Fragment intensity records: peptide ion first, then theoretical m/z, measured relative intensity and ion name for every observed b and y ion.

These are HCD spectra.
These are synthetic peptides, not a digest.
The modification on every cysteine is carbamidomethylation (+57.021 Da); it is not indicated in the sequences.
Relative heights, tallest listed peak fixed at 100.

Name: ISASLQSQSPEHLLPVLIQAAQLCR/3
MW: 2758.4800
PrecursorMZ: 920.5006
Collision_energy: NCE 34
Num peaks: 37
175.119 13 y1
201.123 15 b2
272.160 4 b3
335.150 5 y2
359.193 10 b4
448.234 6 y3
472.277 2 b5
576.292 7 y4
600.335 2 b6
633.310 4 b12^2
634.861 1 y11^2
647.329 18 y5
689.852 2 b13^2
691.403 1 y12^2
718.366 29 y6
746.394 2 b14^2
794.920 1 b15^2
846.425 33 y7
959.509 27 y8
1072.593 19 y9
1080.583 7 y19^2
1128.553 2 b11
1144.613 2 y20^2
1171.662 7 y10
1201.155 2 y21^2
1244.671 3 y22^2
1265.612 5 b12
1268.714 100 y11
1280.189 2 y23^2
1323.705 3 y24^2
1378.696 10 b13
1381.798 20 y12
1491.780 10 b14
1494.882 7 y13
1631.941 2 y14
1687.901 2 b16
1858.037 2 y16

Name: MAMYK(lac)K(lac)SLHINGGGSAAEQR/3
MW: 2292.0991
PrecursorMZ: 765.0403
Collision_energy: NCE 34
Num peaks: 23
175.119 26 y1
203.085 82 b2
303.178 28 y2
334.125 22 b3
432.220 4 y3
503.257 5 y4
598.792 26 y12^2
655.334 5 y13^2
698.850 12 y14^2
718.348 13 y7
775.369 15 y8
798.908 48 y15^2
832.391 40 y9
898.966 47 y16^2
946.434 100 y10
980.498 53 y17^2
1046.018 28 y18^2
1059.518 55 y11
1081.537 16 y19^2
1196.577 47 y12
1309.661 14 y13
1396.693 24 y14
1596.809 7 y15

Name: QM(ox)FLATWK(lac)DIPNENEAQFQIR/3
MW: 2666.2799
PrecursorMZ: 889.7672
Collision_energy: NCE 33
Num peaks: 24
175.119 20 y1
276.101 9 b2
288.203 9 y2
416.262 8 y3
423.170 5 b3
536.254 7 b4
563.330 16 y4
607.291 7 b5
673.328 21 y11^2
691.389 15 y5
708.339 7 b6
729.870 3 y12^2
762.426 25 y6
888.917 5 b14^2
891.468 13 y7
894.418 5 b7
1005.511 21 y8
1134.554 17 y9
1209.561 8 b9
1248.597 19 y10
1322.645 3 b10
1345.650 100 y11
1458.734 4 y12
1573.760 5 y13

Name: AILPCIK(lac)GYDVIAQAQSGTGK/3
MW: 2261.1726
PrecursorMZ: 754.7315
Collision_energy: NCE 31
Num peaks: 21
147.113 27 y1
185.128 87 b2
204.134 14 y2
298.213 15 b3
305.182 9 y3
362.203 32 y4
395.265 2 b4
449.235 48 y5
577.294 16 y6
648.331 67 y7
668.380 5 b6
743.902 6 b13^2
776.390 44 y8
797.907 14 y15^2
847.427 100 y9
925.518 4 b8
960.511 18 y10
1059.579 15 y11
1337.670 7 y13
1394.691 7 y14
1707.891 4 y16

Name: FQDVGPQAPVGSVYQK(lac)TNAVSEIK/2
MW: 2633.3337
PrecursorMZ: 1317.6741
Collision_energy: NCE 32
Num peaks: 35
147.113 16 y1
260.197 25 y2
276.134 35 b2
389.239 11 y3
391.161 72 b3
476.271 100 y4
490.230 16 b4
547.251 15 b5
575.340 38 y5
644.304 7 b6
646.377 21 y6
760.420 25 y7
772.362 26 b7
798.417 1 y14^2
843.400 68 b8
861.468 35 y8
896.478 20 y16^2
931.997 2 y17^2
940.452 5 b9
1030.508 1 b19^2
1039.521 9 b10
1044.552 33 y19^2
1061.584 29 y9
1073.063 16 y20^2
1096.542 1 b11
1122.597 2 y21^2
1183.574 4 b12
1189.642 21 y10
1282.643 3 b13
1352.706 18 y11
1451.774 12 y12
1595.828 35 y14
1694.896 4 y15
1791.949 71 y16
1862.986 15 y17

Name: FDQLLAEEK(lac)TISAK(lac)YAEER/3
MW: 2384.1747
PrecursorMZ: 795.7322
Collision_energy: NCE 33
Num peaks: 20
175.119 33 y1
263.103 14 b2
304.162 17 y2
391.161 27 b3
433.204 12 y3
434.214 5 y6^2
504.241 41 y4
504.245 41 b4
617.329 15 b5
667.305 45 y5
688.366 7 b6
817.409 5 b7
867.421 32 y6
938.458 32 y7
946.452 7 b8
1025.490 100 y8
1138.574 25 y9
1146.568 4 b9
1239.622 21 y10
1439.738 11 y11

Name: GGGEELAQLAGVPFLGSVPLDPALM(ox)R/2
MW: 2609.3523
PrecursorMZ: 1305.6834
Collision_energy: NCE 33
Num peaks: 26
115.050 1 b2
172.072 2 b3
175.119 10 y1
301.114 9 b4
322.154 3 y2
430.157 11 b5
435.238 2 y3
506.276 1 y4
543.241 10 b6
603.328 100 y5
614.278 14 b7
718.355 3 y6
742.337 9 b8
855.421 6 b9
928.492 17 y8
983.479 4 b11
1027.560 1 y9
1082.548 3 b12
1114.593 1 y10
1171.614 5 y11
1284.698 2 y12
1528.819 20 y14
1627.888 1 y15
1684.909 3 y16
1755.946 2 y17
1869.030 1 y18

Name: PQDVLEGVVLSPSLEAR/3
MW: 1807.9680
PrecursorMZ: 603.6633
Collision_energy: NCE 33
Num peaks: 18
175.119 45 y1
226.119 17 b2
246.156 13 y2
336.687 23 y6^2
341.146 25 b3
375.199 4 y3
440.214 29 b4
488.283 8 y4
553.298 16 b5
575.315 21 y5
672.367 100 y6
682.341 16 b6
739.362 42 b7
759.400 86 y7
838.430 41 b8
872.484 58 y8
937.499 19 b9
971.552 19 y9

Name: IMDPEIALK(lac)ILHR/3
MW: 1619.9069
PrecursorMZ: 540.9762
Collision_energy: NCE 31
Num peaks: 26
175.119 36 y1
245.132 20 b2
312.178 56 y2
360.159 14 b3
369.735 6 y5^2
425.262 32 y3
426.277 16 y6^2
461.795 5 y7^2
518.337 19 y8^2
538.346 29 y4
542.291 1 b9^2
582.859 12 y9^2
586.254 6 b5
631.385 98 y10^2
688.898 25 y11^2
738.462 49 y5
754.419 21 y12^2
770.375 5 b7
851.546 67 y6
883.459 1 b8
922.583 100 y7
1035.667 31 y8
1083.575 1 b9
1164.710 10 y9
1196.660 1 b10
1261.763 3 y10